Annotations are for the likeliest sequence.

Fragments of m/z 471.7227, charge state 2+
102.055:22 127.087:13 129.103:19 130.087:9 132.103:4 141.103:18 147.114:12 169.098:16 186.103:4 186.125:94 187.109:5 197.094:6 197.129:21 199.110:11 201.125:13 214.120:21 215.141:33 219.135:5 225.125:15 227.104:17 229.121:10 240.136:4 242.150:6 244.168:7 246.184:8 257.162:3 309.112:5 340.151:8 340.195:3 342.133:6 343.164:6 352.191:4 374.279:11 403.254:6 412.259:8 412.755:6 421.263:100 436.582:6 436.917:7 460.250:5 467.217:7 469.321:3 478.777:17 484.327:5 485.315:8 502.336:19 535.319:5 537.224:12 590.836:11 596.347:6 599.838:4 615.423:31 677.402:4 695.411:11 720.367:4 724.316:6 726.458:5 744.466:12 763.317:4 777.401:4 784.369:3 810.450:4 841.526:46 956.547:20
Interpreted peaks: 201.125 y2-18; 724.316 b6; 219.135 y2; 132.103 y1; 720.367 y6-64; 784.369 y6
Leading candidate: TGDRFM(+15.99)SL [0.40]
Precursor neutral mass: 941.431 Da

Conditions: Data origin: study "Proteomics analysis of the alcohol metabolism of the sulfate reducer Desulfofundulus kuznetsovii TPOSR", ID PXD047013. Sample organism: Desulfofundulus sp. TPOSR. Conditions of this sample: strain: TPOSR (DSM 110707); genome: GCF_011393055.1; material: cells; treatment: methanol (20 mM) as electron donor; time: mid-exponential phase. Protease for the digest: trypsin. Note that the data were acquired on Orbitrap Exploris 480 with HCD fragmentation.